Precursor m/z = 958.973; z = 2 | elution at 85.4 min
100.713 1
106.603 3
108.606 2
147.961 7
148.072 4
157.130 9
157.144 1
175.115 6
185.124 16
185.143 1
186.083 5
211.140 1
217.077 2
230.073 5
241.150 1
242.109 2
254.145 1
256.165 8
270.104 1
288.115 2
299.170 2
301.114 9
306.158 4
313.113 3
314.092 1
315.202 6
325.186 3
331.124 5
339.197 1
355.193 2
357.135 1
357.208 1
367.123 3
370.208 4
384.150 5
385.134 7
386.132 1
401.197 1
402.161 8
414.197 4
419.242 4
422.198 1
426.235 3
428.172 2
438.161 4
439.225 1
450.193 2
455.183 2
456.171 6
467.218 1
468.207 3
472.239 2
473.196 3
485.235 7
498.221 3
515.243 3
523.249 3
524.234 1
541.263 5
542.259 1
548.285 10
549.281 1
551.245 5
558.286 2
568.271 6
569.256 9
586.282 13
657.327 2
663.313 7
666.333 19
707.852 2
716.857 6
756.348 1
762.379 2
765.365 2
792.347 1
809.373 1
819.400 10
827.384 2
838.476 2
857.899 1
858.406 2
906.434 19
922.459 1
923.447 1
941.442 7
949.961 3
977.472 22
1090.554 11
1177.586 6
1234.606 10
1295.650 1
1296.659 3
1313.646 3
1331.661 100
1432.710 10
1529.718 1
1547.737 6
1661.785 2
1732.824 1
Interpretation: ALANDTPGSLASGVDELMR (prob. 0.99)
PTMs: none; Calculated mass: 1915.9309 Da; Cleavages seen: 17 of 18; Measured neutral mass: 1915.931 Da
Interpreted peaks:
m/z 306.16: y2
m/z 419.24: y3
m/z 548.29: y4
m/z 663.31: y5
m/z 762.38: y6
m/z 819.40: y7
m/z 906.43: y8
m/z 977.47: y9
m/z 1090.55: y10
m/z 1177.59: y11
m/z 1234.61: y12
m/z 1331.66: y13
m/z 666.33: y13²⁺
m/z 1432.71: y14
m/z 716.86: y14²⁺
m/z 1547.74: y15
m/z 1661.79: y16
m/z 1732.82: y17
m/z 923.45: y18²⁺
m/z 256.17: b3
m/z 370.21: b4
m/z 485.24: b5
m/z 586.28: b6
m/z 827.38: b9
m/z 1313.65: y13-H2O
m/z 657.33: y13-H2O²⁺
m/z 707.85: y14-H2O²⁺
m/z 1529.72: y15-H2O
m/z 765.37: y15-H2O²⁺
m/z 857.90: y17-H2O²⁺
m/z 468.21: b5-NH3
m/z 568.27: b6-H2O
m/z 569.26: b6-NH3
m/z 809.37: b9-H2O
m/z 922.46: b10-H2O
m/z 558.29: a6
m/z 949.96: parent-H2O²⁺
m/z 299.17: int(LAN)
m/z 301.11: int(AND)
m/z 313.11: int(NDT-H2O)
m/z 331.12: int(NDT)
m/z 402.16: int(ANDT)
m/z 414.20: int(LAND)
m/z 426.24: int(PGSLA)
m/z 858.41: y17-H2O²⁺ isotope

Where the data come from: The sample material stems from Marchantia polymorpha. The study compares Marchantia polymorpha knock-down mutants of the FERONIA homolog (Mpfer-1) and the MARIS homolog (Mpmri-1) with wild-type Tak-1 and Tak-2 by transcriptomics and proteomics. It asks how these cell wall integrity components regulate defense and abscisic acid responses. Sample conditions: run type: fraction series; material: thallus with rhizoids; pooled conditions: Tak-1, Tak-2, Mpfer-1, Mpmri-1; extract: strong cation exchange fractionation; fraction: SCX fraction 6. Digested with trypsin. MS2 spectra: HCD, acquired on Q Exactive Plus.